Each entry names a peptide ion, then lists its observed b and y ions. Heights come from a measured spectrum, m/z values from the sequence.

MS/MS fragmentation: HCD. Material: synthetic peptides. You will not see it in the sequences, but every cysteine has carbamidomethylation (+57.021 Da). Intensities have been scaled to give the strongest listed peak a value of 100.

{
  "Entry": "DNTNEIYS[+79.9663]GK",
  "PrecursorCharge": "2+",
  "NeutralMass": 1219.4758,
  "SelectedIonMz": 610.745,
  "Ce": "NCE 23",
  "ions": {"991.413": [100, "y8"], "230.077": [77, "b2"], "890.366": [75, "y7"], "371.133": [68, "y3"], "647.280": [66, "y5"], "534.196": [64, "y4"], "331.125": [36, "b3"], "574.210": [34, "b5"], "776.323": [32, "y6"], "687.294": [23, "b6"], "496.210": [21, "y8²⁺"], "204.134": [19, "y2"], "147.113": [11, "y1"], "445.168": [10, "b4"]}
}

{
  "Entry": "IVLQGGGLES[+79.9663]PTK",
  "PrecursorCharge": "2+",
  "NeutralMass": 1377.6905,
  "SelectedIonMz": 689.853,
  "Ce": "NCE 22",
  "ions": {"583.776": [100, "y11²⁺"], "925.403": [74, "y9"], "213.160": [51, "b2"], "1166.545": [44, "y11"], "326.244": [18, "b3"], "868.381": [18, "y8"], "454.302": [16, "b4"], "1053.461": [12, "y10"], "527.234": [10, "y10²⁺"], "633.310": [10, "y12²⁺"], "512.212": [7, "y4"], "811.360": [7, "y7"], "345.213": [5, "y3"], "511.324": [5, "b5"], "147.113": [4, "y1"], "867.493": [4, "b9"], "568.345": [3, "b6"], "754.338": [3, "y6"], "738.451": [2, "b8"], "1265.614": [2, "y12"]}
}

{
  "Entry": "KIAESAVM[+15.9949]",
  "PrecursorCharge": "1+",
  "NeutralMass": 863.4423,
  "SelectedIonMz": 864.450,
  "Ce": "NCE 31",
  "ions": {"699.404": [100, "b7"], "600.335": [56, "b6"], "265.122": [24, "y2"], "442.266": [24, "b4"], "166.053": [16, "y1"], "423.191": [12, "y4"], "529.298": [12, "b5"], "623.271": [12, "y6"], "313.223": [8, "b3"], "552.233": [6, "y5"], "336.159": [4, "y3"], "242.186": [3, "b2"]}
}

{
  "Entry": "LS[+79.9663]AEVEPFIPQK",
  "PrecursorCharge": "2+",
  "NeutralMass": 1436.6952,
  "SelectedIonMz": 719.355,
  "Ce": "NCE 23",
  "ions": {"372.224": [100, "y3"], "729.429": [69, "y6"], "858.472": [44, "y7"], "957.540": [22, "y8"], "1066.486": [18, "b9"], "709.280": [11, "b6"], "481.169": [9, "b4"], "580.238": [8, "b5"], "1157.620": [8, "y10"], "281.090": [7, "b2"], "1086.583": [7, "y9"], "485.308": [5, "y4"], "147.113": [4, "y1"], "953.402": [3, "b8"], "275.171": [2, "y2"], "352.127": [2, "b3"], "632.377": [2, "y5"]}
}

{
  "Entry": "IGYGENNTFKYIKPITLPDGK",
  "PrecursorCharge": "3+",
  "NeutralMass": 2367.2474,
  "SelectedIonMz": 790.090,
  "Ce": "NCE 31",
  "ions": {"416.214": [100, "y4"], "840.483": [67, "y8"], "204.134": [51, "y2"], "630.346": [24, "y6"], "1018.047": [22, "y18²⁺"], "1128.089": [21, "y20²⁺"], "968.578": [17, "y9"], "171.113": [14, "b2"], "529.298": [14, "y5"], "420.745": [12, "y8²⁺"], "1287.600": [11, "b11"], "925.015": [10, "y16²⁺"], "1244.725": [9, "y11"], "319.161": [8, "y3"], "1099.578": [8, "y19²⁺"], "147.113": [7, "y1"], "1081.662": [7, "y10"], "1400.684": [7, "b12"], "743.430": [6, "y7"], "484.792": [5, "y9²⁺"], "989.536": [5, "y17²⁺"], "867.993": [4, "y15²⁺"], "1372.820": [4, "y12"], "334.176": [3, "b3"], "686.914": [3, "y12²⁺"], "810.972": [3, "y14²⁺"], "1124.537": [3, "b10"], "391.198": [2, "b4"], "520.240": [2, "b5"], "622.866": [2, "y11²⁺"], "644.304": [2, "b11²⁺"], "760.448": [2, "y13²⁺"], "996.442": [2, "b9"], "1083.068": [2, "b19²⁺"], "1519.888": [2, "y13"], "1528.779": [2, "b13"], "1839.964": [2, "b16"], "634.283": [1, "b6"], "813.420": [1, "b14²⁺"], "920.486": [1, "b16²⁺"], "977.028": [1, "b17²⁺"]}
}

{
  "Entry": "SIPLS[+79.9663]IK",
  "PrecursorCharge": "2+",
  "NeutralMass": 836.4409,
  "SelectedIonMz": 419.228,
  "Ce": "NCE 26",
  "ions": {"319.170": [100, "y5²⁺"], "260.197": [67, "y2"], "637.332": [67, "y5"], "147.113": [62, "y1"], "201.123": [25, "b2"], "298.176": [15, "b3"], "411.260": [15, "b4"]}
}

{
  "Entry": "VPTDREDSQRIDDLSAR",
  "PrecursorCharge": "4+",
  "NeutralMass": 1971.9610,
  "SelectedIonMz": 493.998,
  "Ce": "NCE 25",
  "ions": {"625.305": [100, "y16³⁺"], "592.954": [31, "y15³⁺"], "580.805": [3, "y10²⁺"], "197.128": [2, "b2"], "559.271": [2, "y14³⁺"], "446.272": [1, "y4"]}
}

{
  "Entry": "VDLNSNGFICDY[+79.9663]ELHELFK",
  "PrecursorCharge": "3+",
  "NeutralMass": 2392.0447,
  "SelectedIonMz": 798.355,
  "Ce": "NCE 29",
  "ions": {"976.418": [100, "y15²⁺"], "215.103": [99, "b2"], "875.881": [98, "y13²⁺"], "717.294": [77, "y10²⁺"], "1433.581": [70, "y10"], "773.836": [64, "y11²⁺"], "932.902": [60, "y14²⁺"], "1033.440": [52, "y16²⁺"], "294.181": [42, "y2"], "1089.982": [42, "y17²⁺"], "847.370": [38, "y12²⁺"], "1273.550": [38, "y9"], "1147.495": [37, "y18²⁺"], "1546.665": [36, "y11"], "328.187": [30, "b3"], "536.308": [18, "y4"], "673.367": [17, "y5"], "147.113": [14, "y1"], "407.265": [14, "y3"], "579.765": [12, "y8²⁺"], "786.451": [12, "y6"], "1158.523": [12, "y8"]}
}

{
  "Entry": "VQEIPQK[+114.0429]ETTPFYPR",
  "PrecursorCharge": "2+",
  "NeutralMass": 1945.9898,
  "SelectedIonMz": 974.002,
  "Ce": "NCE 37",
  "ions": {"1477.743": [100, "y11"], "228.134": [88, "b2"], "357.177": [85, "b3"], "679.356": [42, "y5"], "881.452": [30, "y7"], "1010.494": [26, "y8"], "1252.632": [26, "y9"], "272.172": [23, "y2"], "739.375": [14, "y11²⁺"], "780.404": [10, "y6"], "175.119": [7, "y1"], "435.235": [5, "y3"], "1380.691": [4, "y10"]}
}

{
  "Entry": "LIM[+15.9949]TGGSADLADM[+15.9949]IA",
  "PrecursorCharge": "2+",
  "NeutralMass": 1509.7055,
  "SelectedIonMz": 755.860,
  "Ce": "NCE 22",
  "ions": {"1308.581": [100, "b13"], "203.139": [62, "y2"], "1161.546": [62, "b12"], "747.371": [57, "b8"], "975.482": [52, "b10"], "1046.519": [50, "b11"], "374.211": [43, "b3"], "862.398": [40, "b9"], "465.201": [36, "y4"], "350.174": [31, "y3"], "536.238": [29, "y5"], "676.333": [24, "b7"], "475.258": [19, "b4"], "532.280": [19, "b5"], "649.323": [17, "y6"], "589.301": [14, "b6"], "227.175": [12, "b2"], "764.349": [12, "y7"], "1036.462": [12, "y11"], "1137.509": [12, "y12"], "835.387": [10, "y8"], "922.419": [7, "y9"], "979.440": [5, "y10"]}
}

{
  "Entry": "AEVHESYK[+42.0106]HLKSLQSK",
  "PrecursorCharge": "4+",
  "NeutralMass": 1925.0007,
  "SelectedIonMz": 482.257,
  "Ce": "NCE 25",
  "ions": {"575.981": [100, "y14³⁺"], "618.995": [44, "y15³⁺"], "542.958": [27, "y13³⁺"], "745.404": [14, "y12²⁺"], "201.087": [13, "b2"], "680.883": [6, "y11²⁺"], "470.782": [5, "y8²⁺"], "555.835": [4, "y9²⁺"], "637.367": [4, "y10²⁺"], "402.253": [2, "y7²⁺"], "690.414": [2, "y6"], "813.934": [2, "y13²⁺"], "234.145": [1, "y2"], "437.214": [1, "b4"], "497.272": [1, "y12³⁺"], "653.289": [1, "b6"]}
}

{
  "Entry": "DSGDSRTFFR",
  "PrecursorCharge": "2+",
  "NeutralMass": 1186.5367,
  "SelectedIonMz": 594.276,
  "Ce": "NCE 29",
  "ions": {"536.762": [100, "y9²⁺"], "407.222": [86, "y6²⁺"], "175.119": [13, "y1"], "1013.432": [8, "b9"], "570.303": [6, "y4"], "203.066": [4, "b2"], "866.364": [3, "b8"], "464.735": [2, "y7²⁺"], "469.256": [2, "y3"], "493.246": [2, "y8²⁺"], "260.088": [1, "b3"], "322.187": [1, "y2"], "618.248": [1, "b6"]}
}

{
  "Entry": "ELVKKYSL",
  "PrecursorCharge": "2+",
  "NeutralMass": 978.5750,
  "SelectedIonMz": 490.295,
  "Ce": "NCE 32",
  "ions": {"638.387": [100, "y5"], "737.456": [78, "y6"], "510.292": [59, "y4"], "243.134": [55, "b2"], "424.747": [53, "b7²⁺"], "219.134": [52, "y2"], "369.231": [38, "y6²⁺"], "425.773": [34, "y7²⁺"], "132.102": [32, "y1"], "848.488": [18, "b7"], "761.456": [16, "b6"], "598.392": [7, "b5"], "319.697": [6, "y5²⁺"], "382.197": [6, "y3"], "342.202": [4, "b3"], "381.231": [4, "b6²⁺"], "850.540": [3, "y7"]}
}

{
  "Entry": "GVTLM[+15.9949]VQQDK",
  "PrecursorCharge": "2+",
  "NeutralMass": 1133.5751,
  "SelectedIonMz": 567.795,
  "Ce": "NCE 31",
  "ions": {"764.361": [100, "y6"], "617.325": [51, "y5"], "978.492": [51, "y8"], "157.097": [34, "b2"], "518.257": [34, "y4"], "258.145": [33, "b3"], "489.750": [33, "y8²⁺"], "877.445": [31, "y7"], "439.226": [21, "y7²⁺"], "390.198": [17, "y3"], "262.140": [12, "y2"], "147.113": [10, "y1"], "371.229": [6, "b4"], "382.684": [6, "y6²⁺"]}
}